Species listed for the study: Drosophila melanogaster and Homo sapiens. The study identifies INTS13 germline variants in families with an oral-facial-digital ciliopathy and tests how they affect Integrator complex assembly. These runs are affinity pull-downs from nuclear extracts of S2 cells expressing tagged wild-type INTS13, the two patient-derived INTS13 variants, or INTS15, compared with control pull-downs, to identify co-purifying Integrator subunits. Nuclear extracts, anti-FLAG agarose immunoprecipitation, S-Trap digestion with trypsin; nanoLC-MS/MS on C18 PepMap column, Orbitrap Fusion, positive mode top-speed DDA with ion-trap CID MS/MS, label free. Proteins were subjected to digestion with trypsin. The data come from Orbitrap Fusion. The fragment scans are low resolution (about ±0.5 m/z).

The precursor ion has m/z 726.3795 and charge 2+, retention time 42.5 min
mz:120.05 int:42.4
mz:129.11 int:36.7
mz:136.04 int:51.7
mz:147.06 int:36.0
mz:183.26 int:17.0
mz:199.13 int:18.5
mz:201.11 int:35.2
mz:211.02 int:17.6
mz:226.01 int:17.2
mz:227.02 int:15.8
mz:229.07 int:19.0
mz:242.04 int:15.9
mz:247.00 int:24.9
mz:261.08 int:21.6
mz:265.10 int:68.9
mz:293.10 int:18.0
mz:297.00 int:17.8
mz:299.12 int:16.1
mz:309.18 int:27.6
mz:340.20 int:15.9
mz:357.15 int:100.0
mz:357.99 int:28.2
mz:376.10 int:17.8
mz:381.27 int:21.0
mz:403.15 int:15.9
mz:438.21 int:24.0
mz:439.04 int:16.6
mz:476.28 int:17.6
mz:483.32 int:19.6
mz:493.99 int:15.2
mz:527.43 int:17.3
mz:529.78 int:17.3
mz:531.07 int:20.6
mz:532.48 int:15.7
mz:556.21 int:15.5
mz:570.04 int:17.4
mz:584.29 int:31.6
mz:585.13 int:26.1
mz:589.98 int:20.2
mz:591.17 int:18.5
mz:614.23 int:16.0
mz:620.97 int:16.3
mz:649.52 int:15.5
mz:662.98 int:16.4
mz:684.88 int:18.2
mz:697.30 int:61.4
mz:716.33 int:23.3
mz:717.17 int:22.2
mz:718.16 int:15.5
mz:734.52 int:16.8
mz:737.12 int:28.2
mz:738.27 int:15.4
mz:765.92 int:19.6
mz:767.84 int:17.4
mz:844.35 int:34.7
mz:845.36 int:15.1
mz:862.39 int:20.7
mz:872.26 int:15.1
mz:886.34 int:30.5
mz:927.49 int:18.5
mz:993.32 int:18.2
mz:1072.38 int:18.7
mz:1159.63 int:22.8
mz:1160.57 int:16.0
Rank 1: EYSNNFLGGLPLK - very high, 99%
Modified residues: none; Molecular formula: C67H102N16O20; Precursor mass error: -0.8 ppm; Matched intensity: 42%; Source protein: Integrator complex subunit 2 (IntS2, Q9VX31); Residues: 640-652; Species: Drosophila melanogaster; Stretches of unproven order: E1-Y2, S3-N4, G8-L10, P11-L12
Fragment matches:
y1	147.06
y3	357.15
y6	584.29
y7	697.30
y8	844.35
y11	1159.63
b2	293.10
b4	493.99
y1-H2O	129.11
y2-H2O	242.04
b6-H2O	737.12
a2	265.10
imm. F	120.05
imm. Y	136.04
y3 13C	357.99
b6-H2O 13C	738.27
y8 13C	845.36
y11 13C	1160.57